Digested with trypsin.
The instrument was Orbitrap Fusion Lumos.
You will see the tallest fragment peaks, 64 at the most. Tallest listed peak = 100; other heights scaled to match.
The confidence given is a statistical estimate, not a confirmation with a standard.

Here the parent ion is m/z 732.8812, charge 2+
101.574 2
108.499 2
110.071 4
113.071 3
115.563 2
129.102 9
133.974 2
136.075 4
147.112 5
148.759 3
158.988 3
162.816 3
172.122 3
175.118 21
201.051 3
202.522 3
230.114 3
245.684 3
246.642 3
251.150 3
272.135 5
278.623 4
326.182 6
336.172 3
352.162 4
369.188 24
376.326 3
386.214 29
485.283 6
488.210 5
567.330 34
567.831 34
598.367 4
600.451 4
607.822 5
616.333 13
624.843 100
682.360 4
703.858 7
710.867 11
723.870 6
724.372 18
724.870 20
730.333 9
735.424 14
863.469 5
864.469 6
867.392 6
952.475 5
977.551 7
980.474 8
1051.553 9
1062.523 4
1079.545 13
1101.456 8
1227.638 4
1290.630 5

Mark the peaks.
y1 at 175.118, y3 at 386.214, y4 at 485.283, y5 at 598.367, y6 at 735.424, y7 at 864.469, y8 at 977.551, y9²⁺ at 567.330, y10²⁺ at 624.843, y11²⁺ at 682.360, b4 at 488.210, b6 at 730.333, b7 at 867.392, b8 at 980.474, b9 at 1079.545, b11 at 1290.630, y2-NH3 at 272.135, y3-NH3 at 369.188, y10-NH3²⁺ at 616.333, b9-NH3 at 1062.523, a9 at 1051.553, precursor-H2O²⁺ at 723.870, precursor-NH3²⁺ at 724.372, int HL at 251.150, Imm-H at 110.071, y9²⁺ 13C at 567.831, precursor-NH3²⁺ 13C at 724.870

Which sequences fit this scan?
TDDRLEHLVPNR
Match confidence: confident

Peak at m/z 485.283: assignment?
m/z 485.283 is assigned as y4, that is, the last 4 residues (VPNR), charge 1+.

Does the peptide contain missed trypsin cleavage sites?
The missed-cleavage count is 1, with no cut after R4.

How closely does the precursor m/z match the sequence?
The expected m/z is 732.8813, making the error -0.2 ppm.

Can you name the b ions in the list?
b4, b6, b7, b8, b9 and b11.